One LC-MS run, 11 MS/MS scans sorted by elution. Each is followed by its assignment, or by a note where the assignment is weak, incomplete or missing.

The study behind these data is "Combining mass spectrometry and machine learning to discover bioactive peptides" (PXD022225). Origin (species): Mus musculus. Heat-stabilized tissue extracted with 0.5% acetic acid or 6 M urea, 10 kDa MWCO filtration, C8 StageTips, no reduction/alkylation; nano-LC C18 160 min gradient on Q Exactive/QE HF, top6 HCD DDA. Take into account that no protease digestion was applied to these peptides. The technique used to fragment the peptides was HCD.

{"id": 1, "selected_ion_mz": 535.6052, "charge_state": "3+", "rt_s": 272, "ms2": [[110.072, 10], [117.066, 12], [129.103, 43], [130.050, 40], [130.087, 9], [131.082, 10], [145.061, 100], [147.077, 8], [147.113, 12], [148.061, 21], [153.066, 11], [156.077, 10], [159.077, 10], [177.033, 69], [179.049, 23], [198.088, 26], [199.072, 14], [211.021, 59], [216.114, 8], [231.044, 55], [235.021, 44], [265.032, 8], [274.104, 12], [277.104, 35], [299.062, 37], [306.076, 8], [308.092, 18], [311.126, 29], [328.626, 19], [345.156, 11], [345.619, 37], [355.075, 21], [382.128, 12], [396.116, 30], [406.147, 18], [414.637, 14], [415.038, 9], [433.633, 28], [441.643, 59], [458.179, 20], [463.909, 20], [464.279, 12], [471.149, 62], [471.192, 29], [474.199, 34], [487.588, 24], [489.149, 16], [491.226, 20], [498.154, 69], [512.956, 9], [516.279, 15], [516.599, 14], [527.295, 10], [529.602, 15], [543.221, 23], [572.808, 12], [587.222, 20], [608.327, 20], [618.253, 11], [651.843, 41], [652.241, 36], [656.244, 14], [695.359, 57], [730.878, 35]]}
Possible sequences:
1. GSASSASKRGAEPSGGAK (90%)
Molecular formula: C63H109N23O26; Share of listed intensity explained: 28%; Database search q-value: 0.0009; Protein's organism: Mus musculus; Residues the ladder does not order: S7-E12, P13-A17
Peak identities: y1+ = 147.113 | y6+ = 516.279 | y12++ = 572.808 | y13++ = 608.327 | y14++ = 651.843 | y15++ = 695.359 | y15+++ = 463.909 | y16++ = 730.878 | y16+++ = 487.588 | y17+++ = 516.599 | b2+ = 145.061 | y1-H2O+ = 129.103 | y1-NH3+ = 130.087 | b3-H2O+ = 198.088 | a2+ = 117.066 | prec-H2O+++ = 529.602

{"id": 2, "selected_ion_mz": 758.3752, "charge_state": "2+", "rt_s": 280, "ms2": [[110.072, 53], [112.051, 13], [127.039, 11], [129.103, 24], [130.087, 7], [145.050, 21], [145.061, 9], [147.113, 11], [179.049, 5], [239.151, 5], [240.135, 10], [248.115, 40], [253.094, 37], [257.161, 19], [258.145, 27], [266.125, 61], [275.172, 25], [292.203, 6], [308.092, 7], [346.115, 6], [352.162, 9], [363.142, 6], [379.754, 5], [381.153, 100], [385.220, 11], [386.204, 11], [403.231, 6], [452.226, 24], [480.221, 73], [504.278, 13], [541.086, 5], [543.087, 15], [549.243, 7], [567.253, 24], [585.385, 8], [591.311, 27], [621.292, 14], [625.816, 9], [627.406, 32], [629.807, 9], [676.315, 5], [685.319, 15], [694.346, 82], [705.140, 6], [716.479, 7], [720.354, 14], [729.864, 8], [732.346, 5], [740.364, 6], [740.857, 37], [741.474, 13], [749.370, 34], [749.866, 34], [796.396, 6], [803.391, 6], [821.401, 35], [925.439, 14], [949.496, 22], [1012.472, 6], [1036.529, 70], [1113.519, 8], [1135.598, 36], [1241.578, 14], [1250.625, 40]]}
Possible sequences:
1. GAHDVSKTESTQQK (99%)
Molecular formula: C61H102N20O25; Share of listed intensity explained: 82%; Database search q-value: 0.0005; Protein's organism: Mus musculus; Residues the ladder does not order: none
Peak identities: y1+ = 147.113 | y2+ = 275.172 | y3+ = 403.231 | y4+ = 504.278 | y5+ = 591.311 | y6+ = 720.354 | y7+ = 821.401 | y8+ = 949.496 | y9+ = 1036.529 | y10+ = 1135.598 | y11+ = 1250.625 | y11++ = 625.816 | y12++ = 694.346 | y13++ = 729.864 | b3+ = 266.125 | b4+ = 381.153 | b5+ = 480.221 | b6+ = 567.253 | b8+ = 796.396 | b9+ = 925.439 | b10+ = 1012.472 | b11+ = 1113.519 | b12+ = 1241.578 | b12++ = 621.292 | b13++ = 685.319 | y1-H2O+ = 129.103 | y1-NH3+ = 130.087 | y2-H2O+ = 257.161 | y2-NH3+ = 258.145 | y3-H2O+ = 385.220 | y3-NH3+ = 386.204 | y7-H2O+ = 803.391 | b3-H2O+ = 248.115 | b4-H2O+ = 363.142 | b6-H2O+ = 549.243 | b13-H2O++ = 676.315 | a5+ = 452.226 | prec-H2O++ = 749.370 | prec-NH3++ = 749.866 | internal HD = 253.094 | internal HDV = 352.162 | immonium H = 110.072

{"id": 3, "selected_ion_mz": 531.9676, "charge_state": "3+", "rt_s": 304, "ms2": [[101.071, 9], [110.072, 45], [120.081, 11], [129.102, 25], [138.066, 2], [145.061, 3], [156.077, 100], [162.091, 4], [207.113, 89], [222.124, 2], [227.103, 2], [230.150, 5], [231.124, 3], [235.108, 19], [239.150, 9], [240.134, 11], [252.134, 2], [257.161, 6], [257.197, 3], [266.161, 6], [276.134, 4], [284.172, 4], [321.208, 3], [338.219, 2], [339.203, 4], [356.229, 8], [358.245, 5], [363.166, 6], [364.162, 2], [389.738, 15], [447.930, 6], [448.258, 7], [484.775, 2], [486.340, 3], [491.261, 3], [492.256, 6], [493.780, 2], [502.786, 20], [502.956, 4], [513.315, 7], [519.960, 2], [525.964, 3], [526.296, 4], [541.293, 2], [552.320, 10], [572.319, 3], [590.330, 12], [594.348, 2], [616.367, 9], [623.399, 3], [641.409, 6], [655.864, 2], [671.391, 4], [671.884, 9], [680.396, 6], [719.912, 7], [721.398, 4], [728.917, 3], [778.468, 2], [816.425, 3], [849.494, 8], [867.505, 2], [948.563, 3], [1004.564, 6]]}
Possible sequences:
1. SFQKVPEHKTKKH (99%)
Molecular formula: C72H116N22O19; Share of listed intensity explained: 83%; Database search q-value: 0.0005; Residues the ladder does not order: P6-E7, T10-K11
Peak identities: y1+ = 156.077 | y2+ = 284.172 | y4+ = 513.315 | y4++ = 257.161 | y5+ = 641.409 | y5++ = 321.208 | y6+ = 778.468 | y6++ = 389.738 | y8+ = 1004.564 | y8++ = 502.786 | y9++ = 552.320 | y10++ = 616.367 | y11++ = 680.396 | y12+++ = 502.956 | b2+ = 235.108 | b3+ = 363.166 | b4+ = 491.261 | b5+ = 590.330 | b7+ = 816.425 | b9++ = 541.293 | b11++ = 655.864 | b12++ = 719.912 | y1-H2O+ = 138.066 | y2-H2O+ = 266.161 | y5-H2O+ = 623.399 | y8-H2O++ = 493.780 | y11-H2O++ = 671.391 | y11-NH3++ = 671.884 | b5-H2O+ = 572.319 | a2+ = 207.113 | prec-H2O+++ = 525.964 | prec-NH3+++ = 526.296 | internal PE = 227.103 | internal KT = 230.150 | internal KK = 257.197 | internal FQ = 276.134 | internal QKV = 356.229 | internal KTK = 358.245 | internal PEH = 364.162 | internal KTKK = 486.340 | internal PEHK = 492.256 | internal PEHKTK = 721.398 | immonium Q = 101.071 | immonium H = 110.072 | immonium F = 120.081

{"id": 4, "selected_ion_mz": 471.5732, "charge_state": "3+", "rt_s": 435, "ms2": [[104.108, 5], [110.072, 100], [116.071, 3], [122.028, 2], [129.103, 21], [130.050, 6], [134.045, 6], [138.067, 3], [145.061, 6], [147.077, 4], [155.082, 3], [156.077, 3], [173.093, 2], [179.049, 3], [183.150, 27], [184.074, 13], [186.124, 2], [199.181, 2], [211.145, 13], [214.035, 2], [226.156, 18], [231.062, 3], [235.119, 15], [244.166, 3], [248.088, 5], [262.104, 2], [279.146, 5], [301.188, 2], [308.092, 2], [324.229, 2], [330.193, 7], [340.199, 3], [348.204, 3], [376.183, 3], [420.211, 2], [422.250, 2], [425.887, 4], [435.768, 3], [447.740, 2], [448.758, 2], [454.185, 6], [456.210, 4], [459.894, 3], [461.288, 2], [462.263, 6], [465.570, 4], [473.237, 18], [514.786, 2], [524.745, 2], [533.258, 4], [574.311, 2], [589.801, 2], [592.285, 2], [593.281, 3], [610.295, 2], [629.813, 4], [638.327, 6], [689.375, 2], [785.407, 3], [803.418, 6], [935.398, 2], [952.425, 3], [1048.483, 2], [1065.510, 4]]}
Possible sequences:
1. HPILNNNHPKND (99%)
Molecular formula: C60H93N21O19; Share of listed intensity explained: 70%; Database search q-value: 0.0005; Protein's organism: Mus musculus; Residues the ladder does not order: none
Peak identities: y1+ = 134.045 | y2+ = 248.088 | y3+ = 376.183 | y4+ = 473.237 | y5+ = 610.295 | y8+ = 952.425 | y9+ = 1065.510 | y9++ = 533.258 | y10++ = 589.801 | y11++ = 638.327 | y11+++ = 425.887 | b2+ = 235.119 | b3+ = 348.204 | b4+ = 461.288 | b6+ = 689.375 | b7+ = 803.418 | y2-NH3+ = 231.062 | y4-NH3+ = 456.210 | y5-H2O+ = 592.285 | y8-NH3+ = 935.398 | y9-NH3+ = 1048.483 | y9-NH3++ = 524.745 | y11-NH3++ = 629.813 | b3-H2O+ = 330.193 | b7-H2O+ = 785.407 | b10-H2O++ = 574.311 | prec-H2O+++ = 465.570 | internal PI-CO = 183.150 | internal PI = 211.145 | internal PK = 226.156 | internal PIL = 324.229 | internal PKN = 340.199 | immonium H = 110.072

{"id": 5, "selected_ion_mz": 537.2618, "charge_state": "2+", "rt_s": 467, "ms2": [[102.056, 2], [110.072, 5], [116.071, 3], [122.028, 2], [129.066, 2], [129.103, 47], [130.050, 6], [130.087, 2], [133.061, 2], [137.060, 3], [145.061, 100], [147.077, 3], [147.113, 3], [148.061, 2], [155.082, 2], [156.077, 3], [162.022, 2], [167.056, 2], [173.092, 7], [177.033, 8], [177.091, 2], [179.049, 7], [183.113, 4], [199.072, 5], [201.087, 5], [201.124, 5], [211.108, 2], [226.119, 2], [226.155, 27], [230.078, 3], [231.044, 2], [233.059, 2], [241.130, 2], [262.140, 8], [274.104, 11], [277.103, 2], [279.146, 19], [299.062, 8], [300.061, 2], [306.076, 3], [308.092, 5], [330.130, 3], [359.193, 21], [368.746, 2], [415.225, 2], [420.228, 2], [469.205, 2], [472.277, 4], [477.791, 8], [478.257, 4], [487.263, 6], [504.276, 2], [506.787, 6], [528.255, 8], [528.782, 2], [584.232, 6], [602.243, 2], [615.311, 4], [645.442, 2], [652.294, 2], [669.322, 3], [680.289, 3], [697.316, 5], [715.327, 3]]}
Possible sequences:
1. EDKNDIPKD (80%)
2. something unlisted (20%)
Peak identities: y2+ = 262.140 | y3+ = 359.193 | y4+ = 472.277 | y7++ = 415.225 | b5+ = 602.243 | b6+ = 715.327 | b4-H2O+ = 469.205 | b5-H2O+ = 584.232 | b6-H2O+ = 697.316 | a1+ = 102.056 | prec-H2O++ = 528.255

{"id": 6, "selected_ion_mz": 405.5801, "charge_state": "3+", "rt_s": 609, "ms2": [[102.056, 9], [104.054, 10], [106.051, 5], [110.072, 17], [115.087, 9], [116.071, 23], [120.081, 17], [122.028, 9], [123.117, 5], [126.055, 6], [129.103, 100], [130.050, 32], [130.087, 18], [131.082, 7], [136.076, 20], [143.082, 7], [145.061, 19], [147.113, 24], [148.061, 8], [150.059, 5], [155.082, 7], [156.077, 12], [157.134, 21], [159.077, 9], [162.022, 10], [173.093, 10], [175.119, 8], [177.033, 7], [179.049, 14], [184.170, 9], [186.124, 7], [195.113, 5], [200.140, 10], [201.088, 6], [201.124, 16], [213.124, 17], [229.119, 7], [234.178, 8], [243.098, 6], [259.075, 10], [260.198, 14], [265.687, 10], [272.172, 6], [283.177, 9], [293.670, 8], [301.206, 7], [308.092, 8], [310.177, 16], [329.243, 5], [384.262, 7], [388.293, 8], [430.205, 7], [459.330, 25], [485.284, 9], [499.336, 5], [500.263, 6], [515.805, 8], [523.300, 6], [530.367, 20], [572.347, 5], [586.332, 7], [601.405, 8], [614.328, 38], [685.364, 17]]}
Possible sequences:
1. AIRSGEAAAKLK (99%)
Molecular formula: C52H95N17O16; Share of listed intensity explained: 45%; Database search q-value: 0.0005; Protein's organism: Mus musculus; Residues the ladder does not order: R3-G5
Peak identities: y1+ = 147.113 | y2+ = 260.198 | y3+ = 388.293 | y4+ = 459.330 | y5+ = 530.367 | y5++ = 265.687 | y6+ = 601.405 | y6++ = 301.206 | y10++ = 515.805 | y11++ = 572.347 | b5+ = 485.284 | b6+ = 614.328 | b7+ = 685.364 | y1-H2O+ = 129.103 | y1-NH3+ = 130.087 | a2+ = 157.134 | a6+ = 586.332 | internal AAKL = 384.262 | internal RSGE = 430.205 | immonium E = 102.056

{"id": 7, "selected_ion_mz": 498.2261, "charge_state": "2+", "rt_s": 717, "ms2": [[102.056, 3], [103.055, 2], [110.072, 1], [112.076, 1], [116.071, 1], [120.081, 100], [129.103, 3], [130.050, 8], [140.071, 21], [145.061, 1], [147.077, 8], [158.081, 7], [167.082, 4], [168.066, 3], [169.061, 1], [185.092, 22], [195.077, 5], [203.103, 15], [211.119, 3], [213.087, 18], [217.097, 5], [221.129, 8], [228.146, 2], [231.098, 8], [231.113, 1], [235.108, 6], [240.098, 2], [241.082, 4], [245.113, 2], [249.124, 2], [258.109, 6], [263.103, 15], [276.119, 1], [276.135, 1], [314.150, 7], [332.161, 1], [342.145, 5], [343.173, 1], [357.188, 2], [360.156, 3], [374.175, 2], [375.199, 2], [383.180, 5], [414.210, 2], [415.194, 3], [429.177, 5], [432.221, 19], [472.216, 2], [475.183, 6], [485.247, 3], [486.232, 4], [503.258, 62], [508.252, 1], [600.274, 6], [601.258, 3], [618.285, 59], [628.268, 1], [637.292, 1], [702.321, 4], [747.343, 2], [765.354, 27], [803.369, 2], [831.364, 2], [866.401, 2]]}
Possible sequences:
1. ETFDAREQ (99%)
Molecular formula: C41H62N12O17; Share of listed intensity explained: 78%; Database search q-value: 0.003; Protein's organism: Mus musculus; Residues the ladder does not order: none
Peak identities: y1+ = 147.077 | y2+ = 276.119 | y3+ = 432.221 | y4+ = 503.258 | y5+ = 618.285 | y6+ = 765.354 | y6++ = 383.180 | y7+ = 866.401 | b2+ = 231.098 | y1-NH3+ = 130.050 | y2-H2O+ = 258.109 | y3-H2O+ = 414.210 | y3-NH3+ = 415.194 | y4-H2O+ = 485.247 | y4-NH3+ = 486.232 | y5-H2O+ = 600.274 | y5-NH3+ = 601.258 | y6-H2O+ = 747.343 | y6-H2O++ = 374.175 | b2-H2O+ = 213.087 | b3-H2O+ = 360.156 | b4-H2O+ = 475.183 | b6-H2O+ = 702.321 | b7-H2O+ = 831.364 | a1+ = 102.056 | a2+ = 203.103 | internal TF-CO = 221.129 | internal AR = 228.146 | internal TF-H2O = 231.113 | internal FD-CO = 235.108 | internal TF = 249.124 | internal FD = 263.103 | internal DAR = 343.173 | internal ARE = 357.188 | internal DARE = 472.216 | immonium F = 120.081

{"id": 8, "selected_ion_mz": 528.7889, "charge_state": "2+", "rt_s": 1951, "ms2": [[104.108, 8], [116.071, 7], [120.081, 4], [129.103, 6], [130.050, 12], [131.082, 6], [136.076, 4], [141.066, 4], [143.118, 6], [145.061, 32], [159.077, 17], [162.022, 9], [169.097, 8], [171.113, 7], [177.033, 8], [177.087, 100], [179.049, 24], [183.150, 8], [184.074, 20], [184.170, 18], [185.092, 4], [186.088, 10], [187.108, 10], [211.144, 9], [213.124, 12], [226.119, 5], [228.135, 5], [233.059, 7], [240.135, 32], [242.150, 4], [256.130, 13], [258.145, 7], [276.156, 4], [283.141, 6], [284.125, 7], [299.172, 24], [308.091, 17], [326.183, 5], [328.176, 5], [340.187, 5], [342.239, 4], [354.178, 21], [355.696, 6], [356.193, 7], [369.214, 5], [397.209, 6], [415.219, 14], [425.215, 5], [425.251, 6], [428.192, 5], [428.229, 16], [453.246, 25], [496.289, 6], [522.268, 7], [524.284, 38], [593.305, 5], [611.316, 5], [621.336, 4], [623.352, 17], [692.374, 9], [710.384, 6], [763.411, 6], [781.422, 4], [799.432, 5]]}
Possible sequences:
1. LNQPGTVVASA (60%)
2. LNQPGTVAVSA (35%)
Peak identities for the first candidate: y2+ = 177.087 | b2+ = 228.135 | b3+ = 356.193 | b4+ = 453.246 | b6+ = 611.316 | b7+ = 710.384 | y2-H2O+ = 159.077 | b6-H2O+ = 593.305 | b7-H2O+ = 692.374 | a4+ = 425.251 | internal GTV-H2O = 240.135 | internal PGT = 256.130 | internal GTV = 258.145 | internal QPG = 283.141

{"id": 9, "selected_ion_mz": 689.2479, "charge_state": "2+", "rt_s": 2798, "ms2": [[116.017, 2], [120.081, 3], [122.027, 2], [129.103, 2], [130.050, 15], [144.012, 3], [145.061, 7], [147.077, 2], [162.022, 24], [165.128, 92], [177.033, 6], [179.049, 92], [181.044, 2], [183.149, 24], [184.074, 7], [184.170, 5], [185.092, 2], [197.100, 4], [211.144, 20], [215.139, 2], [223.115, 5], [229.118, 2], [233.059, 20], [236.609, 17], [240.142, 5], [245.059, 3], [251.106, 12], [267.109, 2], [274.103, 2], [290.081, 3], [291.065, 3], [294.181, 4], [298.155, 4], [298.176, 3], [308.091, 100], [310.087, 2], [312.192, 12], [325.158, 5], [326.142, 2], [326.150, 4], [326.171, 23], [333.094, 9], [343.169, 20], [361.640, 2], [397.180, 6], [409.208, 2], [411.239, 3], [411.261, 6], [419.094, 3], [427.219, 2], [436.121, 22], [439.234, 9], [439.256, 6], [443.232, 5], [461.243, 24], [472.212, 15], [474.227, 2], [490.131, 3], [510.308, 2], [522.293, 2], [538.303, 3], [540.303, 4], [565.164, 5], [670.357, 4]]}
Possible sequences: none found

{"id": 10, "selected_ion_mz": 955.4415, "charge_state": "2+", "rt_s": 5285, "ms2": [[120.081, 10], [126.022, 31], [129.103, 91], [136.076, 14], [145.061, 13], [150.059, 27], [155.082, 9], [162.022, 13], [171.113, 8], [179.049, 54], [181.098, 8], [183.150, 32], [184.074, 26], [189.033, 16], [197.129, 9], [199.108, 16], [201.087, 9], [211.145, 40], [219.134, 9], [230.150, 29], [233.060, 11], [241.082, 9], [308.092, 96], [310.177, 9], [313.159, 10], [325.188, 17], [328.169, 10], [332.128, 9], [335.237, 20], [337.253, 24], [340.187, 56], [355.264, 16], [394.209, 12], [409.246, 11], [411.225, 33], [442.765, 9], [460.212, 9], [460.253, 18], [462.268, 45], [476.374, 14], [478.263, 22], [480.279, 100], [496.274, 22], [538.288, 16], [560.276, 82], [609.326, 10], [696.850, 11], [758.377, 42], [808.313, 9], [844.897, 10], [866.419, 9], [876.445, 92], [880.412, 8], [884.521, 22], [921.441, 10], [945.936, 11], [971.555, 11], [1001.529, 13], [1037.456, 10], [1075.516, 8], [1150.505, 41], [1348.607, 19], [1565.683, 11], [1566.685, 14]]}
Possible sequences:
1. (+42.01)-ATKCTKCGPGYPTPLEAM (85%)
2. something unlisted (15%)
Molecular formula: C82H132N20O26S3; Share of listed intensity explained: 14%; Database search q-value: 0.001; Protein's organism: Mus musculus; Residues the ladder does not order: A1-G8, P9-G10, P12-T13, P14-A17
Peak identities: y1+ = 150.059 | y5+ = 560.276 | y7+ = 758.377 | y8+ = 921.441 | y10+ = 1075.516 | y3-H2O+ = 332.128 | b3-H2O+ = 325.188 | immonium Y = 136.076

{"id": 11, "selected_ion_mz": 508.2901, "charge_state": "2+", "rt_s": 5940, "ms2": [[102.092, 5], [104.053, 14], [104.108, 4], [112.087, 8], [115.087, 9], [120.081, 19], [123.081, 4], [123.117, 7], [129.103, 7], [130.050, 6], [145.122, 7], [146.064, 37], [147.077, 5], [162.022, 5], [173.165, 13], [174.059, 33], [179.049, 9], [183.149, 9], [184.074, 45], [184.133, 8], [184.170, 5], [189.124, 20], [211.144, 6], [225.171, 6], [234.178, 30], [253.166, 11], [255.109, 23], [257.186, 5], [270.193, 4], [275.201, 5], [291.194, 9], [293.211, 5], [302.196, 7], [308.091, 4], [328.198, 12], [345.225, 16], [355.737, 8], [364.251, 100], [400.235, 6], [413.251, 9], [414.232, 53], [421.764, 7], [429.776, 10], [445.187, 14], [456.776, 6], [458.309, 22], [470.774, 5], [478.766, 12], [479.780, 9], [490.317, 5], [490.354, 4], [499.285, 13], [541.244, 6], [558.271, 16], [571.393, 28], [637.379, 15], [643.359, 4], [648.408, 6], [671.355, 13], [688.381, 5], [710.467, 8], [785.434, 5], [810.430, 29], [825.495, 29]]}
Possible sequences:
1. (+42.01)-MDRLLRLG (99%)
Molecular formula: C43H78N14O12S; Share of listed intensity explained: 58%; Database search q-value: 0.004; Residues the ladder does not order: none
Peak identities: y2+ = 189.124 | y3+ = 345.225 | y4+ = 458.309 | y5+ = 571.393 | y6++ = 364.251 | y7++ = 421.764 | b1+ = 174.059 | b3+ = 445.187 | b4+ = 558.271 | b5+ = 671.355 | b6++ = 414.232 | b7++ = 470.774 | y3-NH3+ = 328.198 | y6-NH3+ = 710.467 | y6-NH3++ = 355.737 | y7-NH3+ = 825.495 | y7-NH3++ = 413.251 | b4-NH3+ = 541.244 | b6-NH3+ = 810.430 | a1+ = 146.064 | a5+ = 643.359 | prec-H2O++ = 499.285 | internal RL = 270.193 | immonium M = 104.053 | immonium R-NH3 = 112.087